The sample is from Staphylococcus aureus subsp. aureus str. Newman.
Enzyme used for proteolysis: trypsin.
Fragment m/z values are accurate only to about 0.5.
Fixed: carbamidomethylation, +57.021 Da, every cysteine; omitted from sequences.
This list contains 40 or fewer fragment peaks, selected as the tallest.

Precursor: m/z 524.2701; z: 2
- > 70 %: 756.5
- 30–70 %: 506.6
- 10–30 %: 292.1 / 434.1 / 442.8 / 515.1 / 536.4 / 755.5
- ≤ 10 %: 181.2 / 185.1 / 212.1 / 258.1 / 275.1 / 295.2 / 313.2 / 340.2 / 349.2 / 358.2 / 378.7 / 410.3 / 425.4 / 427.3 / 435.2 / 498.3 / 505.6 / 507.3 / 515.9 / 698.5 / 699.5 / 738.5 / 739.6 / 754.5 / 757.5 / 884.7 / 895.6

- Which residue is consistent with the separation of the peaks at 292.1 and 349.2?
  They sit 57.1 apart, and that matches glycine (G) (residue mass 57.0).

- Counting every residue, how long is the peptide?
  8 residues.

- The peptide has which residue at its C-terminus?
  R, that is, arginine.

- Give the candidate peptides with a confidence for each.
  YQGYTNK(+8.01)R(+10.01) (near certain, 99%)

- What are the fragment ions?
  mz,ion
756.5,y6
515.1,precursor-H2O++
434.1,y7-H2O++
292.1,b2
536.4,y4
442.8,y7++
699.5,y5
275.1,b2-NH3
378.7,y6++
738.5,y6-H2O
349.2,b3
185.1,y1
757.5,y6 isotope

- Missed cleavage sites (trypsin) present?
  Count: 0.

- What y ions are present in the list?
  y1, y4, y5, y6 and y7.

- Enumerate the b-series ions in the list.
  b2 and b3.

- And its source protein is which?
  Large ribosomal subunit protein uL23 (rplW, A6QJ90), residues 68 to 75.